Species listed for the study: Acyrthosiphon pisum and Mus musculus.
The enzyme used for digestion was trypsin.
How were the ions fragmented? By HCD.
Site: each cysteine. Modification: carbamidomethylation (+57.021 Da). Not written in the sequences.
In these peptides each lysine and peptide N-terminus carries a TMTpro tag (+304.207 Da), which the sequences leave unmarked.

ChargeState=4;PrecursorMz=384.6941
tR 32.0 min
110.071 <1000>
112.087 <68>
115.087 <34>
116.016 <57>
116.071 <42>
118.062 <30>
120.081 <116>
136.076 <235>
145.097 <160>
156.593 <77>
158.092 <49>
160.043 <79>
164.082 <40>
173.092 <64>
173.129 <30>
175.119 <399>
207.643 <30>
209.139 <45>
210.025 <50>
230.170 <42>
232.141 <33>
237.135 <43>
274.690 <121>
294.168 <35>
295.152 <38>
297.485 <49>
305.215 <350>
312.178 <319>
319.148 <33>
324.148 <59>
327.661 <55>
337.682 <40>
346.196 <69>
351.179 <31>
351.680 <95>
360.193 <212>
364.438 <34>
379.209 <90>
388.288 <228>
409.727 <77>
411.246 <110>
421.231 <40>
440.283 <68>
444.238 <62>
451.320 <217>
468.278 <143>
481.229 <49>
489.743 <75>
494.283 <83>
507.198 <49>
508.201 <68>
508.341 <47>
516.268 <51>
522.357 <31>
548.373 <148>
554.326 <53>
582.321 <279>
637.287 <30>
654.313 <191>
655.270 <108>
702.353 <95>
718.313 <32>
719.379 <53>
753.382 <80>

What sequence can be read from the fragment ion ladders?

A precursor at m/z 384.6941 with charge 4+ means a neutral mass of 1534.747 Da.

y ions: C-terminus first, starting mass water plus a proton (19.018):
y1 175.119: +156.101 = R
y2 312.178: +137.059 = H
y3 411.246: +99.068 = V
y5 718.313: +307.067 = perhaps C(+57.02) + M(+15.99) (order unknown)
Step from the last y ion to MH+: 817.44 = an unresolved gap

b ladder as read from the N-terminus, with a proton (1.007) as the base:
b1 468.278: +467.271 = Y with the terminal +304.21
b2 582.321: +114.043 = N
b3 719.379: +137.058 = H

Between the cleavages of b 719.379 and y 718.313, by the precursor mass: 99.07 = V

That gives YNHV{307.067}VHR; these steps do not settle the rest.

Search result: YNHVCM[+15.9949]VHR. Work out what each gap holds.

C[+57.0215]M[+15.9949] accounts for the 307.067 gap (calc. 307.066).
The whole peptide comes to 1534.746 Da, against 1534.747 measured.

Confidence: 99%
Peak identities:
110.071,imm H
112.087,imm R-17
136.076,imm Y
156.593,y2(2+)
158.092,y1-17
175.119,y1
209.139,internal-HV-28
237.135,internal-HV
294.168,y2-18
295.152,y2-17
305.215,whole tag
312.178,y2
351.179,internal-NHV
351.680,b3-17(2+)
360.193,b3(2+)
409.727,b4(2+)
411.246,y3
440.283,a1
468.278,b1
481.229,b5-17(2+)
489.743,b5(2+)
494.283,y4-64
554.326,a2
582.321,b2
654.313,y5-64
702.353,b3-17
718.313,y5
719.379,b3
753.382,y6-64